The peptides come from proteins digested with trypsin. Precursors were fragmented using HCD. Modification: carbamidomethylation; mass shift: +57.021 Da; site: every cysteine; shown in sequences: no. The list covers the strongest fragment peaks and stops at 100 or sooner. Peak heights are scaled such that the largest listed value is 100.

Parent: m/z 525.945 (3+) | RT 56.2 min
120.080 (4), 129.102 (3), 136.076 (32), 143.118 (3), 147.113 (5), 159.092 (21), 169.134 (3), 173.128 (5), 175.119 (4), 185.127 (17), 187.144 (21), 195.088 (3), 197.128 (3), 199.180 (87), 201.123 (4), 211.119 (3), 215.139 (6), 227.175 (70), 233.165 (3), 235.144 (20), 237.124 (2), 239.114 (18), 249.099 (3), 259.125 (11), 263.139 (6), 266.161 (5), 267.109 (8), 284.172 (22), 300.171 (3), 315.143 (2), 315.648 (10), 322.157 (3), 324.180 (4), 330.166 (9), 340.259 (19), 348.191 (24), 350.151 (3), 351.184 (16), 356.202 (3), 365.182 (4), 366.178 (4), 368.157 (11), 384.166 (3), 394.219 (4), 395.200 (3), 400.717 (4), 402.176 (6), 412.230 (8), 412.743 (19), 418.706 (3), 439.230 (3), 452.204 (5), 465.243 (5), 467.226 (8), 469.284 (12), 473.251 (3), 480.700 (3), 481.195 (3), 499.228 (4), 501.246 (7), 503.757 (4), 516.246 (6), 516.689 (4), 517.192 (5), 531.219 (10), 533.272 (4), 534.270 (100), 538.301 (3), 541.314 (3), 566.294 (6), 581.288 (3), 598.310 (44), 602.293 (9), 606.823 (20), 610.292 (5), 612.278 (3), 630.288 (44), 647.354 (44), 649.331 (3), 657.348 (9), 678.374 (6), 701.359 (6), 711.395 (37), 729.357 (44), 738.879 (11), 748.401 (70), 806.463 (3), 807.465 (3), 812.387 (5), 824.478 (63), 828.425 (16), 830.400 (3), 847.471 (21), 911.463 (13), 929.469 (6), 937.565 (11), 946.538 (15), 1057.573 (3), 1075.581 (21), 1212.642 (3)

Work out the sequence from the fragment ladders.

Precursor (3+) at m/z 525.945: neutral mass 1574.813 Da.

The y series is read from the C-terminus and starts from water plus a proton (19.018):
y1 185.127: +166.109 = R(+10.01)
y2 348.191: +163.064 = Y
y3 534.270: +186.079 = W
y4 647.354: +113.084 = L/I
y5 748.401: +101.047 = T
y6 847.471: +99.070 = V
y7 946.538: +99.067 = V
y8 1075.581: +129.043 = E
y9 1212.642: +137.061 = H
Subtract the last y ion from the whole peptide (MH+): 363.18 = residues not identified by this step

b series, N-terminal residue first, counted from a proton (1.007):
b2 263.139: +262.132 = a mass that would fit V + Y
b4 501.246: +238.107 = a mass that would fit H + T
b5 630.288: +129.042 = E
b6 729.357: +99.069 = V
b7 828.425: +99.068 = V
b8 929.469: +101.044 = T

Between the cleavages of b 263.139 and y 1212.642, by the precursor mass: 101.05 = T

These singly charged ions give only part of the sequence: [262.132]THEVVTLWYR[Label:13C(6)15N(4)]. Read L as L or I.

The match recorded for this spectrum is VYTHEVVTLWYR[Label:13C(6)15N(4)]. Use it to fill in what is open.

262.132: VY, 262.132 by calculation
Total: 1574.812 Da calculated, 1574.813 Da from the precursor.

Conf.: 99%
Peak annotations:
534.270: y3
748.401: y5
598.310: y9-NH3^2
729.357: b6
647.354: y4
630.288: b5
136.076: Imm-Y
348.191: y2
1075.581: y8
847.471: y6
187.144: internal TL-CO
159.092: Imm-W
606.823: y9^2
235.144: a2
239.114: internal TH
185.127: y1
828.425: b7
946.538: y7
911.463: b8-H2O
259.125: y3-NH3^2
368.157: internal THE
738.879: y11^2
315.648: b5^2
531.219: internal YTHE
657.348: y10^2
602.293: a5
467.226: internal THEV
267.109: internal HE
501.246: b4
402.176: internal YTH
701.359: a6
263.139: b2
929.469: b8
215.139: internal TL
465.243: b8^2
173.128: internal VT-CO
366.178: internal HEV
365.182: b6^2
324.180: y4^2
201.123: internal VT
612.278: b5-H2O
211.119: internal TH-CO
249.099: internal HE-H2O
300.171: internal LW
322.157: internal WY-CO
1212.642: y9
384.166: internal YTH-H2O
473.251: a4
1057.573: y8-H2O
197.128: internal TL-H2O
350.151: internal WY